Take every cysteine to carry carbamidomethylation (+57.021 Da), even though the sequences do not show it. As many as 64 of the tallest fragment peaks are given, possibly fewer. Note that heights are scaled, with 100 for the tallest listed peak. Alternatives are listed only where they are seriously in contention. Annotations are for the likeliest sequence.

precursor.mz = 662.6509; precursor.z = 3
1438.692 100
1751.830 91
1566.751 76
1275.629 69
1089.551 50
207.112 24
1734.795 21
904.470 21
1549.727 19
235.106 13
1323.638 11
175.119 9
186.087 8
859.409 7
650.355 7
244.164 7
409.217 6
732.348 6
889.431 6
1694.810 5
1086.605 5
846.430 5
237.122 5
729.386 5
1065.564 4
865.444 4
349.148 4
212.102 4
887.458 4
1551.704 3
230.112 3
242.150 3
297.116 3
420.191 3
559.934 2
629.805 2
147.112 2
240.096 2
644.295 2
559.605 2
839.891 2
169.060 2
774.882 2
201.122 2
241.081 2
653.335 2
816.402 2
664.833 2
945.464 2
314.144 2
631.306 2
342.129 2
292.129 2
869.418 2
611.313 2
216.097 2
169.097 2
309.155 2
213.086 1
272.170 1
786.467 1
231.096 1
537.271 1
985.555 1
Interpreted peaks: 409.217 y(3) +GYR[Methyl] | 904.470 y(8) | 1089.551 y(10) +GQ | 1275.629 y(11) +W | 1438.692 y(12) +Y | 1566.751 y(13) +Q | 1694.810 y(14) +Q | 1751.830 y(15) +G | 235.106 b(2) +AY | 292.129 b(3) +G | 420.191 b(4) +Q | 629.805 y(11)-NH3^2 | 1549.727 y(13)-NH3 | 1734.795 y(15)-NH3 | 207.112 a(2) | 186.087 internal-GQ | 314.144 internal-GQQ | 349.148 internal-YGQ
Proposed sequence: AYGQQYWGQPGNR[Methyl]GGYR[Methyl]
Confidence in the match: 0.80

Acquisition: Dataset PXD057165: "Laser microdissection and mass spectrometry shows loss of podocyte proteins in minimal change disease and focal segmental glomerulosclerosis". Sample source (organism): Homo sapiens. Recorded for this sample: material: kidney glomeruli (laser-microdissected, FFPE biopsy); clinical group: control (time zero kidney transplant). Digestion protease: trypsin. Acquisition was done on Q Exactive.